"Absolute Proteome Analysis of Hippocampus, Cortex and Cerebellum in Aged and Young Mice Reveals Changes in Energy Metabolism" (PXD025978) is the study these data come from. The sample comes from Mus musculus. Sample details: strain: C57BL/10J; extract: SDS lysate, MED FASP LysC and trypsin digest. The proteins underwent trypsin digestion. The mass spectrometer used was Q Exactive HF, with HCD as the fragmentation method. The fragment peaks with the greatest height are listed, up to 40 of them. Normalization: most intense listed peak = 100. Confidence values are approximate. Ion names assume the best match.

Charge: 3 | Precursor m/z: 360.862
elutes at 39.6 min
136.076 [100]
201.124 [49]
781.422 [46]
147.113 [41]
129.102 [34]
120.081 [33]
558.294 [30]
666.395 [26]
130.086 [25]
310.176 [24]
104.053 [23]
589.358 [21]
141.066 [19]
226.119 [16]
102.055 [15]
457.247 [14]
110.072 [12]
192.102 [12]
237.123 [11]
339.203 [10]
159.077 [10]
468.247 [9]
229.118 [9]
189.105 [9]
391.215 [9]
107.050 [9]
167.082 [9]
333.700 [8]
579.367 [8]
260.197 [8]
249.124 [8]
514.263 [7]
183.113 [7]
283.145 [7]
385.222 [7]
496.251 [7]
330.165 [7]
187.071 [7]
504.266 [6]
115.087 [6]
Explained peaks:
136.076,imm(Y)
781.422,y6
147.113,y1
129.102,y1-H2O
666.395,y5
130.086,y1-NH3
159.077,a2
391.215,y6²⁺
333.700,y5²⁺
579.367,y4
260.197,y2
187.071,b2
Peptide call: ADIDSYRIK, 99%
Molecular formula: C47H77N13O16; Calculated monoisotopic mass: 1079.5611 Da; Bond coverage: 6 of 8; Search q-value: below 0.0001; Source protein: Tenascin (Tnc, Q80YX1); Species: Mus musculus; Observed mass: 1079.564 Da; Order not shown by the fragments: A1-D2, Y6-R7